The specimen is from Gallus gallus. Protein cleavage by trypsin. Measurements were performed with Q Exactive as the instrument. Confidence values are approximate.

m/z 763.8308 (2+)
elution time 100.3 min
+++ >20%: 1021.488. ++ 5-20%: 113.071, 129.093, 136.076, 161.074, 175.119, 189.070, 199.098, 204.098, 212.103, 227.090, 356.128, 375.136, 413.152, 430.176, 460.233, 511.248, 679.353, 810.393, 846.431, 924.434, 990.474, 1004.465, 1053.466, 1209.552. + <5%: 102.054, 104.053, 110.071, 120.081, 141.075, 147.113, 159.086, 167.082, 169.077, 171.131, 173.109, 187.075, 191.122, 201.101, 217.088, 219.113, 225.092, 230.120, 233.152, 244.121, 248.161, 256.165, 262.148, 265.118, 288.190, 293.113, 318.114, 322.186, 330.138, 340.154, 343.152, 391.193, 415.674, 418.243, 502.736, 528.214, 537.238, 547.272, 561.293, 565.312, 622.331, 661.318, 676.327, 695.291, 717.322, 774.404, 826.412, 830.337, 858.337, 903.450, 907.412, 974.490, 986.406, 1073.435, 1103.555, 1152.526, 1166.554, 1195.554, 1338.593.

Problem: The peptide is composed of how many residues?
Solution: 15 residues.

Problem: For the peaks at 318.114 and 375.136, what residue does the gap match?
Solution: The distance between the peaks is 57.022, which fits the residue mass of glycine (G), 57.021.

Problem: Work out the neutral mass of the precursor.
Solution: It comes to 1525.647 Da, via (m/z − 1.00728) × 2.

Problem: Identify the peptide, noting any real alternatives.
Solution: GMEGMPNMGGFGVSR
Certainty: 99%

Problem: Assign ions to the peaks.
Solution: 102.054 [immonium E], 104.053 [immonium M], 120.081 [immonium F], 161.074 [a2+], 175.119 [y1+], 189.070 [b2+], 212.103 [internal PN], 262.148 [y2+], 318.114 [b3+], 375.136 [b4+], 418.243 [y4+], 502.736 [y10-NH3++], 511.248 [y10++], 565.312 [y5+], 622.331 [y6+], 679.353 [y7+], 810.393 [y8+], 907.412 [y9-NH3+], 924.434 [y9+], 1004.465 [y10-NH3+], 1021.488 [y10+], 1152.526 [y11+], 1209.552 [y12+], 1338.593 [y13+]